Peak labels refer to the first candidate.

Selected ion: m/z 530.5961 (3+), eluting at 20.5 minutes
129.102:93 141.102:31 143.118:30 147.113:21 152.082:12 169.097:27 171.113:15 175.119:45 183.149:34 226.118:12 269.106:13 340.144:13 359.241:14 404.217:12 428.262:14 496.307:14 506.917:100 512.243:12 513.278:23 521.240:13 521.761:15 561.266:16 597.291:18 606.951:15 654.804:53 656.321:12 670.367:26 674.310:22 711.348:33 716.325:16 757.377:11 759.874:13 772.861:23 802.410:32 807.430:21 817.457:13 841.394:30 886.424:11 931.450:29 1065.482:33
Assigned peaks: none
Proposed peptide: none found
Measured neutral mass: 1588.766 Da

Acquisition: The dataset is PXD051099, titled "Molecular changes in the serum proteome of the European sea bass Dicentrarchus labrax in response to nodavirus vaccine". The biological material was derived from Dicentrarchus labrax. Recorded for this sample: material: blood serum. Proteins were digested with trypsin. The instrument in this experiment was Orbitrap Exploris 480.